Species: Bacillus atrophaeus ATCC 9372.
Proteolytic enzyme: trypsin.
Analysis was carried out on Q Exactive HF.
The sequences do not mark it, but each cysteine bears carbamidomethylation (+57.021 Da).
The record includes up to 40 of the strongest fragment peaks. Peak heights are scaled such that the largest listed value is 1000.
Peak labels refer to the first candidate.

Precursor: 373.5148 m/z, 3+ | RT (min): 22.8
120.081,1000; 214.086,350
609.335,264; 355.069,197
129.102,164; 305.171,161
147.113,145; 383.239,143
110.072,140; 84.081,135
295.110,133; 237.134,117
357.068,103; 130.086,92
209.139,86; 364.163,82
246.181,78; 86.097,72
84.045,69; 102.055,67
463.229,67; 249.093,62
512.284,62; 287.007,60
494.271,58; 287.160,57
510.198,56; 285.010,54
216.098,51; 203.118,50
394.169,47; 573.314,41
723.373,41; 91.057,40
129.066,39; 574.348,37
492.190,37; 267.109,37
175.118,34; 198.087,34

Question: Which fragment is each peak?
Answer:
84.05	imm(E-18)
84.08	imm(K-17)
102.06	imm(E)
110.07	imm(H)
120.08	imm(F)
129.10	y1-18
130.09	y1-17
147.11	y1
198.09	internal TN-18
209.14	internal HV-28
216.10	internal TN
237.13	internal HV
246.18	y2
267.11	internal EH
295.11	b2
305.17	y5^2
364.16	internal PEH
383.24	y3
463.23	internal PEHV
492.19	b4-18
494.27	y4-18
510.20	b4
512.28	y4
609.34	y5
723.37	y6

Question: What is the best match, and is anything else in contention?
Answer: FM(+15.99)TNPEHVK (confident)